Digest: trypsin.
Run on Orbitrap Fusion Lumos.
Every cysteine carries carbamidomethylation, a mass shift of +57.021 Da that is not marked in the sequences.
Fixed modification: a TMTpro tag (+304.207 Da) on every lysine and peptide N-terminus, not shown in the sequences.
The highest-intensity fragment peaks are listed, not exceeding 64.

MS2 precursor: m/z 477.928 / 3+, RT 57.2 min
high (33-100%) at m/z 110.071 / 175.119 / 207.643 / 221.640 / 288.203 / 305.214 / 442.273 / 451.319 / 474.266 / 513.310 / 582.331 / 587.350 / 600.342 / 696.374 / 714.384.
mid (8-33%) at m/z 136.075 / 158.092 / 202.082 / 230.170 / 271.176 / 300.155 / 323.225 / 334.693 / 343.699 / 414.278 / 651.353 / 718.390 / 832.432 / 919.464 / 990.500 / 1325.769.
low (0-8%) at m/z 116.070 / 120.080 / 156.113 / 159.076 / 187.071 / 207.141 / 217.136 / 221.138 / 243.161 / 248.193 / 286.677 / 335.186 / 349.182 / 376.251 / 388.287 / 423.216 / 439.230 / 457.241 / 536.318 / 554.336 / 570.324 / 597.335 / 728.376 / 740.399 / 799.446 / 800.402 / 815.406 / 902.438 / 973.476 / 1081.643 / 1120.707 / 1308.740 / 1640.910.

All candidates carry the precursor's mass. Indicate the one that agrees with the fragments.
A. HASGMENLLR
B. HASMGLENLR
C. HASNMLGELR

HASNMLGELR, labeled C. Matched fragment ions of the b and y series: 9 for A, 9 for B and 14 for C.

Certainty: 0.99
Fragment matches:
* 221.640 = b1++
* 442.273 = b1+
* 288.203 = y2+
* 714.384 = b4+
* 474.266 = y4+
* 587.350 = y5+
* 696.374 = b4-H2O+
* 175.119 = y1+
* 582.331 = b3-H2O+
* 600.342 = b3+
* 513.310 = b2+
* 110.071 = imm(H)
* 305.214 = whole tag
* 414.278 = a1+
* 718.390 = y6+
* 832.432 = y7+
* 919.464 = y8+
* 271.176 = y2-NH3+
* 300.155 = int(LGE)
* 158.092 = y1-NH3+
* 990.500 = y9+
* 202.082 = int(SN)
* 187.071 = int(GE)
* 457.241 = y4-NH3+
* 423.216 = b5++
* 570.324 = y5-NH3+
* 815.406 = y7-NH3+
* 902.438 = y8-NH3+
* 159.076 = int(AS)
* 349.182 = b4-NH3++
* 973.476 = y9-NH3+